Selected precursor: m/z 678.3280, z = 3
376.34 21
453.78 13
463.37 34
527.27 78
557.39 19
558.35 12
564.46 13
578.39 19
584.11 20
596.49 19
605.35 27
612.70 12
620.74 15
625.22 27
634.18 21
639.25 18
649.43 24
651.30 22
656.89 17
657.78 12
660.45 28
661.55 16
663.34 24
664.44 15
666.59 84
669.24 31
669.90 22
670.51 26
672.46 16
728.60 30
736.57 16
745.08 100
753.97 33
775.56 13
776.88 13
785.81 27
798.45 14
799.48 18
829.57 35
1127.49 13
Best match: DPEGQPGGELM[Oxidation]LGGTDSK[TMT6plex]
Conf.: likely, 75%
Could also be: DPEGQP[Oxidation]GGELMLGGTDSK[TMT6plex] (long shot, 15%)
The site of the modification is ambiguous.
Precursor neutral mass: 2031.962 Da
Peak annotations for the first candidate:
y(1): 376.34
y(7)^2: 453.78
y(2): 463.37
b(5): 527.27
b(11)^2: 564.46
y(3): 578.39
y(9)^2: 584.11
b(12)^2: 620.74
b(13)^2: 649.43
b(7)-H2O: 663.34
b(14)-H2O^2: 669.24
precursor-H2O^3: 672.46
b(15)^2: 728.60
y(5): 736.57
y(13)-H2O^2: 745.08
y(13)^2: 753.97
b(16)-H2O^2: 776.88
b(16)^2: 785.81
b(17)^2: 829.57
b(11): 1127.49

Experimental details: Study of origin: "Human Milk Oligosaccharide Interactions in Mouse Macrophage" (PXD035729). Sample organism: Mus musculus. Sample details: strain: RAW 264.7; material: macrophage cells; extract: streptavidin enrichment of probe-crosslinked proteins. Cleavage enzyme: trypsin. Fragmentation = CID. Fragment tolerance: 0.5 m/z.